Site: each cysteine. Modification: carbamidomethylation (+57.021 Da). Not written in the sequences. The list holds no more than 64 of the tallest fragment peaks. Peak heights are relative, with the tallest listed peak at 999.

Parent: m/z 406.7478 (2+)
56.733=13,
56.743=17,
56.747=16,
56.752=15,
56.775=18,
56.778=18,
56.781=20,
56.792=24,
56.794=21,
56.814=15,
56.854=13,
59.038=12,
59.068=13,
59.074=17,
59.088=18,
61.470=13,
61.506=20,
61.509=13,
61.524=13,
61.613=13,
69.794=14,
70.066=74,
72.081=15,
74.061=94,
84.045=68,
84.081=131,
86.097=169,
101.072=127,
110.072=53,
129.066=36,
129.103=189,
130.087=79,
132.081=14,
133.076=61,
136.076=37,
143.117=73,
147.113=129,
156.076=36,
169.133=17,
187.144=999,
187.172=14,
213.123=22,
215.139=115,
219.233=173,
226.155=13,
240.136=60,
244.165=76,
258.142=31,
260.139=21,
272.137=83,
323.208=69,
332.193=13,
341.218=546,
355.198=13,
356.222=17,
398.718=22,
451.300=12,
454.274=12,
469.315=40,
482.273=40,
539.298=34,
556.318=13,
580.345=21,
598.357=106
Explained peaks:
imm(P): 70.066
a1: 74.061
imm(E-H2O): 84.045
imm(K-NH3): 84.081
imm(L/I): 86.097
y1-H2O: 129.103
y1-NH3: 130.087
y1: 147.113
a2: 187.144
b2: 215.139
y2-H2O: 226.155
internal EK-H2O: 240.136
y2: 244.165
internal EK: 258.142
y3-H2O: 323.208
y3: 341.218
internal EKP: 355.198
y6^2+: 356.222
y4-H2O: 451.300
y4: 469.315
y5-H2O: 580.345
y5: 598.357
Putative IDs:
1. TIEKPPK, probability 0.99
Mods: none | Calculated mass: 811.4804 Da | Share of listed intensity explained: 71% | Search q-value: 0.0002 | Measured neutral mass: 811.481 Da | Order not fixed by the main ion series: none

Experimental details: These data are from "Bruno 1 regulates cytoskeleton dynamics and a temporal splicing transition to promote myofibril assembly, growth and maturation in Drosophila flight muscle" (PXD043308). The sample was obtained from Drosophila melanogaster. Sample details: material: flight muscle. Cleavage enzyme: trypsin. Instrument and fragmentation method: Q Exactive HF, HCD.